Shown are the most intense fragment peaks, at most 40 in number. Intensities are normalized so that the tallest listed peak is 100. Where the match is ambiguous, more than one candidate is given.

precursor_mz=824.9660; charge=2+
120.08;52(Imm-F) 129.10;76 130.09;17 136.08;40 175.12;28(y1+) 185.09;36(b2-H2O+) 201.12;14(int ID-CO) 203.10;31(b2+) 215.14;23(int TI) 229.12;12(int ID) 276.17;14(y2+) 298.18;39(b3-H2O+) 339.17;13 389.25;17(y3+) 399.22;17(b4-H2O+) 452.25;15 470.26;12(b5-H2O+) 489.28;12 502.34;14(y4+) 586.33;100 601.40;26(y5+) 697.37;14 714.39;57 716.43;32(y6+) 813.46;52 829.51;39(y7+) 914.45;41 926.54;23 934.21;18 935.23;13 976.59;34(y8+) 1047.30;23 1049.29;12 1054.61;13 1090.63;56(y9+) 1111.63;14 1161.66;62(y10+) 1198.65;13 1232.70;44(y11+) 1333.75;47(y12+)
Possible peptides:
1. TTITAANFIDVIITR [confident]
Formula: C74H125N19O23 | Monoisotopic mass: 1647.9196 Da | Mass error: -1.3 ppm | Cleavages seen: 13 of 14 | Species: Mus musculus

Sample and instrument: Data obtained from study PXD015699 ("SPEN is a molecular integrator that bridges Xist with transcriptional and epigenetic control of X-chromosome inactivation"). Source species: Mus musculus. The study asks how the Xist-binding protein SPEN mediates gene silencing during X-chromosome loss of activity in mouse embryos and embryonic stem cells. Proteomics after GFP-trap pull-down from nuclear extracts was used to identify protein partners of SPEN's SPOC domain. Experimental condition: material: nuclear extract; extract: GFP-trap immunoprecipitate. Proteolytic enzyme: trypsin. The instrument was Q Exactive HF-X, and the fragmentation method was HCD.